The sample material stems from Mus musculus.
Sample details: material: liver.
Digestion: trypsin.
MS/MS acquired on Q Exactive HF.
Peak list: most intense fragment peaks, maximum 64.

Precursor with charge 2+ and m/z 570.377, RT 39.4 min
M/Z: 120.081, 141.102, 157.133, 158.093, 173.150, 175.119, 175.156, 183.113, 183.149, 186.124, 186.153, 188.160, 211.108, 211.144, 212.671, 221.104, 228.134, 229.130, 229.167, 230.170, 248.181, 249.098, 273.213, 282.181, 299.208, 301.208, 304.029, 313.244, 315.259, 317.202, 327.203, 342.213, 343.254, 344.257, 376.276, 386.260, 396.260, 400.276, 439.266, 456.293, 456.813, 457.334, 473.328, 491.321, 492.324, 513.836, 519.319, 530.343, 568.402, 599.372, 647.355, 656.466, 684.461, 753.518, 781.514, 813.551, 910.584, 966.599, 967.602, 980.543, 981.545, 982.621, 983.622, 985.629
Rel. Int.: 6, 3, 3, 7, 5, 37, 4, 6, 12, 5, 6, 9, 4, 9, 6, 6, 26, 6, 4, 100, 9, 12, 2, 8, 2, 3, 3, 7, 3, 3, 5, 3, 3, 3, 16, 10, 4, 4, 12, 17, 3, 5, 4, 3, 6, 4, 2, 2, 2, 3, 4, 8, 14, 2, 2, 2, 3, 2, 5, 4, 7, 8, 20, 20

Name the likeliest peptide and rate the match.
LNVK[TMT6plex]PLAR (99%)

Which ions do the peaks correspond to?
y1-NH3 158.09
y1 175.12
b2-NH3 211.11
b2 228.13
y2-NH3 229.13
tag ion 230.17
int(PLA) 282.18
a3 299.21
b3 327.20
y3-NH3 342.21
y4-NH3 439.27
y4 456.29
y6++ 456.81
y7++ 513.84
int(K[TMT6plex]PL) 568.40
a4 656.47
b4 684.46
a5 753.52
b5 781.51
y5 813.55

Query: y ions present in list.
y1, y4, y5, y6 and y7.

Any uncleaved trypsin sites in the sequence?
None.